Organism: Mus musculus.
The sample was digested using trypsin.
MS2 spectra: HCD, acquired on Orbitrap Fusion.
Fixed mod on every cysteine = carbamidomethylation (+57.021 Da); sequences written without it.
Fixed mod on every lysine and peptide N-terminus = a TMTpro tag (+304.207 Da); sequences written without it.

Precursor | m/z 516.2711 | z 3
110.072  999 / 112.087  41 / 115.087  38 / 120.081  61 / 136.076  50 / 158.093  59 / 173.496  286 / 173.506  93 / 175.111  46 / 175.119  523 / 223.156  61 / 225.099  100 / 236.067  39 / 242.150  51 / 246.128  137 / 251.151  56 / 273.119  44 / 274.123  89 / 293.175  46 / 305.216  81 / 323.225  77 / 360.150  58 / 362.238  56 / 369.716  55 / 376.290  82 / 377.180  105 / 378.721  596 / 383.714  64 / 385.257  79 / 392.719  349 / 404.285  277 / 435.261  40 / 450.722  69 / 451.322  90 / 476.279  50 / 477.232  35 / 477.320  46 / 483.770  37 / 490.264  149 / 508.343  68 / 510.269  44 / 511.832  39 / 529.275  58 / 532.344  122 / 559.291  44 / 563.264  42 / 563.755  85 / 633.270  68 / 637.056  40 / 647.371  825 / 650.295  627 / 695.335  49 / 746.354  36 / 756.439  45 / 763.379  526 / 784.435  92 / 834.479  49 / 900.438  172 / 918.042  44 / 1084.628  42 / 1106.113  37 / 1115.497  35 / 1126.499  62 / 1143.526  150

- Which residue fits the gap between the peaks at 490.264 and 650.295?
  The observed gap, 160.031, agrees with the residue mass of cysteine (C) with carbamidomethylation, 160.031.

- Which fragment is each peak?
  175.12 → y1 +R
377.18 → y3 +SD
490.26 → y4 +L
650.30 → y5 +C
763.38 → y6 +L
900.44 → y7 +H
450.72 → y7++
1143.53 → y9 +QD
404.29 → b1 +V
532.34 → b2 +Q
647.37 → b3 +D
784.44 → b4 +H
392.72 → b4++
529.28 → b6++ +LC
158.09 → y1-NH3
273.12 → y2-NH3
360.15 → y3-NH3
633.27 → y5-NH3
746.35 → y6-NH3
1126.50 → y9-NH3
563.26 → y9-H2O++
563.76 → y9-NH3++
383.71 → b4-H2O++
376.29 → a1
756.44 → a4
510.27 → p-H2O+++
223.16 → int HL-CO
246.13 → int LC-CO
251.15 → int HL
274.12 → int LC
110.07 → immonium H
112.09 → immonium R-NH3
305.22 → whole tag

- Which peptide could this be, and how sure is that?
  VQDHLCLSDR
Probability: 99%

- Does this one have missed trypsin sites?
  None.